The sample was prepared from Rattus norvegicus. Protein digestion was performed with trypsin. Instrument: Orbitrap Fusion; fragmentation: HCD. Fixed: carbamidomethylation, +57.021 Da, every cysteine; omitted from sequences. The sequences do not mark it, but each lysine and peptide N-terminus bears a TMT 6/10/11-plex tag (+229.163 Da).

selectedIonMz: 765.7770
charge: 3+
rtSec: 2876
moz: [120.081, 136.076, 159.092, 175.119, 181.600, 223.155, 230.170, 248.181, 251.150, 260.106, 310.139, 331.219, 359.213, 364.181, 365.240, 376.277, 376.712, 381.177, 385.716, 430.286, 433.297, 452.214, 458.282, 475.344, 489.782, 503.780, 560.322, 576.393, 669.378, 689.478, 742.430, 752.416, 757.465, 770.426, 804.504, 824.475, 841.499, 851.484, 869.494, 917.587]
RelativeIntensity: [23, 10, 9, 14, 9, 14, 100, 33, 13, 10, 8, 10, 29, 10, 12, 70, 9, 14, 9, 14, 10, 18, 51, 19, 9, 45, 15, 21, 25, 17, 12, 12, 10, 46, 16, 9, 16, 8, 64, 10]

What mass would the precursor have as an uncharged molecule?
2294.309 Da, which is the difference m/z − 1.00728 multiplied by 3.

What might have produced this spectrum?
1. EVPNTVHLMQLDITVK (99%)

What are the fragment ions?
376.277 (y1), 475.344 (y2), 576.393 (y3), 689.478 (y4), 804.504 (y5), 917.587 (y6), 359.213 (b1), 458.282 (b2), 669.378 (b4), 770.426 (b5), 869.494 (b6), 503.780 (b7²⁺), 560.322 (b8²⁺), 752.416 (b5-H2O), 851.484 (b6-H2O), 331.219 (a1), 430.286 (a2), 742.430 (a5), 841.499 (a6), 223.155 (int HL-CO), 251.150 (int HL), 260.106 (int MQ), 230.170 (whole tag)

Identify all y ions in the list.
y1, y2, y3, y4, y5 and y6.

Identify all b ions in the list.
b1, b2, b4, b5, b6, b7 and b8.

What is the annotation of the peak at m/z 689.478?
You are looking at y4 at m/z 689.478, which corresponds to the last 4 residues (ITVK), charge 1+.